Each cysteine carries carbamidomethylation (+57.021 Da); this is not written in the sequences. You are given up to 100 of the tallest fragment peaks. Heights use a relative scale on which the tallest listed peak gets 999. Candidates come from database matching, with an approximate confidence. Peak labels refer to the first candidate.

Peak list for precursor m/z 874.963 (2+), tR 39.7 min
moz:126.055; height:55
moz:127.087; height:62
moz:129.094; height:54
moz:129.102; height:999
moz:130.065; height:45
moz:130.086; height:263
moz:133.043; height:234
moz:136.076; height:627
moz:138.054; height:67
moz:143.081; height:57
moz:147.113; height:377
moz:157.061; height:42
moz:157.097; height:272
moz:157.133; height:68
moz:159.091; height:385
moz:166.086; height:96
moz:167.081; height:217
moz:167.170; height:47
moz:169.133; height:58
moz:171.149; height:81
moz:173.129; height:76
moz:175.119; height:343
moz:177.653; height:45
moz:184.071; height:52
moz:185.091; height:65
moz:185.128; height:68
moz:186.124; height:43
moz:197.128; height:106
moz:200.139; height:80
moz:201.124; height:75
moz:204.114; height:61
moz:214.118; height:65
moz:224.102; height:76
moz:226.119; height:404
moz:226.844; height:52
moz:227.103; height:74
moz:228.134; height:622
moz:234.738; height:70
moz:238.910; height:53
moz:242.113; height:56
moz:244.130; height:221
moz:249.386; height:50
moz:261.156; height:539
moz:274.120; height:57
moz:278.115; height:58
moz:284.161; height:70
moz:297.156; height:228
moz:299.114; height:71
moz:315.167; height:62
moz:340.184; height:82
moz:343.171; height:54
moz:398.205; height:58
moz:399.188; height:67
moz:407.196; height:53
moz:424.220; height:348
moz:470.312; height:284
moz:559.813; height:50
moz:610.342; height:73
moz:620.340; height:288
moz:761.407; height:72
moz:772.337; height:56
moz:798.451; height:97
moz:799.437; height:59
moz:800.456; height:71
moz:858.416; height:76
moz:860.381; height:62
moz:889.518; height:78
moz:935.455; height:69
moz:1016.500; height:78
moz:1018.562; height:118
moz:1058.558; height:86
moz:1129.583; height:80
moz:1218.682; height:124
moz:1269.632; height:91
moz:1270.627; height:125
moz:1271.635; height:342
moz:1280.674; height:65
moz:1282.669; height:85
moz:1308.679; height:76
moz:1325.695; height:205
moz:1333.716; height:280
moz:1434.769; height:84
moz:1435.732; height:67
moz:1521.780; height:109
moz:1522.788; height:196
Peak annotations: {"147.113": "y1+ +K", "261.156": "y2+ +N", "424.220": "y3+ +Y", "620.340": "y5+ +PV", "889.518": "y7+ +RL", "1018.562": "y8+ +E", "1218.682": "y10+ +SI", "1333.716": "y11+ +D", "1434.769": "y12+ +T", "1521.780": "y13+ +S", "761.407": "y13++", "228.134": "b2+ +(carb)-AL", "315.167": "b3+ +S", "1016.500": "b9+", "1129.583": "b10+ +L", "1325.695": "b12+ +PV", "129.102": "y1-H2O+", "130.086": "y1-NH3+", "244.130": "y2-NH3+", "407.196": "y3-NH3+", "297.156": "b3-H2O+", "398.205": "b4-H2O+", "1308.679": "b12-NH3+", "200.139": "a2+", "169.133": "internal PV-CO", "173.129": "internal LS-CO", "197.128": "internal PV", "201.124": "internal LS", "278.115": "internal YN", "136.076": "immonium Y", "1522.788": "y13+ 13C"}
Top hit: (carb)-ALSTDSIERLPVYNK
Estimated probability: 0.99
Elemental formula: C76H125N21O26; Calculated monoisotopic mass: 1747.9105 Da; Explained intensity: 55%; Backbone bonds with an ion: 11 of 14; Measured neutral mass: 1747.911 Da; Stretches of unproven order: A1-L2, S6-I7, P11-V12

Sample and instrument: The sample was sourced from Homo sapiens. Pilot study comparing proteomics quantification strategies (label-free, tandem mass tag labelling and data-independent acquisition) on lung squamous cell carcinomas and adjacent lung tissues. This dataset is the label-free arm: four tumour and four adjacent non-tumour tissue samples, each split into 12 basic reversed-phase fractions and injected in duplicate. The sample: material: lung tissue; clinical group: lung squamous cell carcinoma tumor; method: label-free LC-MS/MS, Q Exactive, basic reversed-phase fractionation; fraction: bRPLC fraction 08. The peptides come from proteins digested with trypsin. Fragmentation used: HCD.